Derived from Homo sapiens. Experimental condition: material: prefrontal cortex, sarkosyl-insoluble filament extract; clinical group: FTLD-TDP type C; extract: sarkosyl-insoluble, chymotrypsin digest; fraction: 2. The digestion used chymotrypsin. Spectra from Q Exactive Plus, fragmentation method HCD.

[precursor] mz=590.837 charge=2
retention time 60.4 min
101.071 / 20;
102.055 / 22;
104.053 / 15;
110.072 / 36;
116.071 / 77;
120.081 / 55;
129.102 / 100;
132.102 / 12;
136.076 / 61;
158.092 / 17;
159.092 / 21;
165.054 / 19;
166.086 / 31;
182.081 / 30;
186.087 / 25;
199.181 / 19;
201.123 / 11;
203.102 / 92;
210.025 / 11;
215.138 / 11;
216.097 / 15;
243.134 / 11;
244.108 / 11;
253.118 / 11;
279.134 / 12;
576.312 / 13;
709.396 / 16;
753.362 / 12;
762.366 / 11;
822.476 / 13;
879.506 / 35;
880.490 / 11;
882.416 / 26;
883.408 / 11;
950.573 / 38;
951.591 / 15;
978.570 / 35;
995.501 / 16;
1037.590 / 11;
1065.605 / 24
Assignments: 116.071 = y1 | 203.102 = y2 | 709.396 = b6 | 822.476 = b7 | 879.506 = b8 | 978.570 = b9 | 1065.605 = b10 | 950.573 = a9 | 102.055 = imm. E
Possible peptides: {"LNREPVLGVSP": "secure"}
Modifications: none | Calculated monoisotopic mass: 1179.6612 Da | From protein: Gamma-aminobutyric acid receptor subunit alpha-2 (GABRA2, P47869) | Location: 441-451 | Order not shown by the fragments: L1-V6